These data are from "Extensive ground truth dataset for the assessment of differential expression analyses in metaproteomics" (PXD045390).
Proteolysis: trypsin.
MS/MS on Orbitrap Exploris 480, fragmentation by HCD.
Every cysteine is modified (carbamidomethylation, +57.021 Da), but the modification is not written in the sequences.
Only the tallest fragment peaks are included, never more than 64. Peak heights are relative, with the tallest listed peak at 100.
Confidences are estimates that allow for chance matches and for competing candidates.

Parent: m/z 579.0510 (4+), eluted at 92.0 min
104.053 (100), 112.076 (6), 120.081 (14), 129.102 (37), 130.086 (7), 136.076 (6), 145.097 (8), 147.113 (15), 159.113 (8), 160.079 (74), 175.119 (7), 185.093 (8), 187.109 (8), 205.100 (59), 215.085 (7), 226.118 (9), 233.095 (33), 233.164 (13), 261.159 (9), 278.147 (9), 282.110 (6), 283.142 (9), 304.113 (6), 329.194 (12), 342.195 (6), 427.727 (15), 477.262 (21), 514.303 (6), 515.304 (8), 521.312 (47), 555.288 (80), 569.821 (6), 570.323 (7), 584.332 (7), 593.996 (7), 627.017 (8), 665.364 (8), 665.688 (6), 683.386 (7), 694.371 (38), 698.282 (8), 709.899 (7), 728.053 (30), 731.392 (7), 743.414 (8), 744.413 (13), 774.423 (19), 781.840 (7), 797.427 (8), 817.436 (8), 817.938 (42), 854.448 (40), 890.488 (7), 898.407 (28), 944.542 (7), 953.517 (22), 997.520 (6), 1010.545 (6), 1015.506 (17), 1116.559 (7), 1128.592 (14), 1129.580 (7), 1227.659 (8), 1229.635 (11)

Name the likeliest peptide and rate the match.
MTSDVLDRIDTIVGNKPEGPR
Reliability: 99%

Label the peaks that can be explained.
imm. M (104.053) | y1 (175.119) | a2 (205.100) | b2-H2O (215.085) | b2 (233.095) | y5^2+ (278.147) | internal TSD (304.113) | y3 (329.194) | y6^2+ (342.195) | y8^2+ (427.727) | y9^2+ (477.262) | y5 (555.288) | y11^2+ (584.332) | y16^3+ (593.996) | y17^3+ (627.017) | y18^3+ (665.364) | y6 (683.386) | y19^3+ (694.371) | y20^3+ (728.053) | y7 (797.427) | y8 (854.448) | y16^2+ (890.488) | y9 (953.517)

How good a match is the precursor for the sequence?
The mass error is -2.0 ppm, as the calculated m/z is 579.0521.

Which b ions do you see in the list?
b2.

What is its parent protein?
Aldo-keto oxidoreductase (RL2280, Q1MGZ5, Rhizobium johnstonii), residues 309 to 329; the same sequence is also encoded elsewhere (other genes: 6).